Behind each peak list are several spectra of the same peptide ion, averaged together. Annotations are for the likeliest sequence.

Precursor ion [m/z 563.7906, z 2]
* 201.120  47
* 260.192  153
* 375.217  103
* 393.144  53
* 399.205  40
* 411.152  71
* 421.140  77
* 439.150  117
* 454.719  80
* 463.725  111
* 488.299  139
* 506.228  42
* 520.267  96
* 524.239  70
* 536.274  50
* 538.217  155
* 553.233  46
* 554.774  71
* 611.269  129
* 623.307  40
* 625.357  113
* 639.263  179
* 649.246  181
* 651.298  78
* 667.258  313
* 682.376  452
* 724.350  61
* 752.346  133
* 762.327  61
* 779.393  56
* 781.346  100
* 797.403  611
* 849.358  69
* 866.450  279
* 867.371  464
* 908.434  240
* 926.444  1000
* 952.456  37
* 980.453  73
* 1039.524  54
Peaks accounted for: 260.192 -> y2 +LK; 375.217 -> y3 +D; 488.299 -> y4 +I; 625.357 -> y5 +H; 682.376 -> y6 +G; 797.403 -> y7 +D; 399.205 -> y7^2+; 926.444 -> y8 +E; 463.725 -> y8^2+; 1039.524 -> y9 +L; 520.267 -> y9^2+; 201.120 -> b2 +SL; 639.263 -> b6; 752.346 -> b7 +I; 867.371 -> b8 +D; 980.453 -> b9 +L; 779.393 -> y7-H2O; 908.434 -> y8-H2O; 454.719 -> y8-H2O^2+; 849.358 -> b8-H2O; 611.269 -> a6; 724.350 -> a7; 952.456 -> a9; 554.774 -> p-H2O^2+; 439.150 -> EDGH internal
Potential peptides:
1. SLEDGHIDLK (99%)
Modifications: none
Formula: C48H79N13O18
Bonds covered: 9 of 9
Residues whose order the peaks leave open: none

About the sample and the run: The origin of the sample is Zea mays. MS/MS fragmentation: CID.